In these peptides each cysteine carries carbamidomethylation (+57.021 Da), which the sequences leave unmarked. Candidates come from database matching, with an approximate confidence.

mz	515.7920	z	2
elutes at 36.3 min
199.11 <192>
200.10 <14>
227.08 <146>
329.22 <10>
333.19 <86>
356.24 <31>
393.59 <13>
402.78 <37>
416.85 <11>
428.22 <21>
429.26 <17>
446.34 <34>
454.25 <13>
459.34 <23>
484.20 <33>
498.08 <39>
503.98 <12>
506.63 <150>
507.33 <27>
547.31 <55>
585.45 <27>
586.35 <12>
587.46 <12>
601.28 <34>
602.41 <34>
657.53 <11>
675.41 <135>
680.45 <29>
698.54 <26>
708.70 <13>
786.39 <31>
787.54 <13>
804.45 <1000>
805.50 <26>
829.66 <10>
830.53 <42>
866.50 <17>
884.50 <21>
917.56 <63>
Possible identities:
#1 IIEQTIGEK	very high
Molecular formula: C45H79N11O16 | Theoretical neutral mass: 1029.5706 Da | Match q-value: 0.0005 | Organism: Bacillus subtilis | Precursor neutral mass: 1029.569 Da | Stretches of unproven order: G7-E8
Assignments:
- 199.11: a2
- 227.08: b2
- 333.19: y3
- 356.24: b3
- 402.78: y7^2
- 428.22: y4-H2O
- 446.34: y4
- 459.34: y8^2
- 484.20: b4
- 506.63: parent-H2O^2
- 547.31: y5
- 585.45: b5
- 586.35: b5 isotope
- 675.41: y6
- 680.45: b6-H2O
- 698.54: b6
- 786.39: y7-H2O
- 787.54: y7-H2O isotope
- 804.45: y7
- 805.50: y7 isotope
- 866.50: b8-H2O
- 884.50: b8
- 917.56: y8

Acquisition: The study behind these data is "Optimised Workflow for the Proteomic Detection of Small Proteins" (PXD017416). In terms of species, the sample is from Bacillus subtilis subsp. subtilis str. 168. Conditions of this sample: strain: 168 trp+; material: cells; extract: trypsin digest; method: LTQ Orbitrap Elite, CID. Digestion: trypsin. Fragmentation | CID. Low-resolution MS/MS; allow 0.5 m/z on fragment masses.